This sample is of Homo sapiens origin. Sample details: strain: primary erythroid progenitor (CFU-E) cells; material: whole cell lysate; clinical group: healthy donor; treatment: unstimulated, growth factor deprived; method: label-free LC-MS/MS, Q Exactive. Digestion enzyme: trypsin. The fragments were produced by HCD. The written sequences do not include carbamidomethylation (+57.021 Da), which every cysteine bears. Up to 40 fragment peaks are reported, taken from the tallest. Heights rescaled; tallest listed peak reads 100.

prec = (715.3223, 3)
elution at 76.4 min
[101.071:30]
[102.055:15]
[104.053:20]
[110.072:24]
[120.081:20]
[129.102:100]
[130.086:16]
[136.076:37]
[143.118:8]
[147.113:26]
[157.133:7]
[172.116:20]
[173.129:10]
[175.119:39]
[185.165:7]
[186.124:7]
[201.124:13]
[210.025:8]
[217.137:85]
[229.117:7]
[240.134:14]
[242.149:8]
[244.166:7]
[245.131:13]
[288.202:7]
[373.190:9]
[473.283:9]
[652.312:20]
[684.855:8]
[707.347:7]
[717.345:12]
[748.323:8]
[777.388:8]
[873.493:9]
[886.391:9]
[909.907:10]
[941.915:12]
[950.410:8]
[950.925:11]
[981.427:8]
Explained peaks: Q immonium = 101.071 | E immonium = 102.055 | M immonium = 104.053 | F immonium = 120.081 | y1 = 175.119 | a2 = 217.137 | b2 = 245.131 | y2 = 288.202 | b3 = 373.190 | y4 = 473.283 | y6-NH3 = 717.345 | y12++ = 748.323 | b6 = 777.388 | y14++ = 886.391 | y15-NH3++ = 941.915 | y15++ = 950.410 | y8 = 981.427
Sequence: MIQFEKEQESCNM[Oxidation]ANIR [confident]
Elemental formula: C87H142N26O31S3
Theoretical neutral mass: 2142.9496 Da
Error: -2.1 ppm
Cleavages seen: 8 of 16
Residues whose order the peaks leave open: M1-I2, F4-E5, E7-E9, S10-M13, A14-N15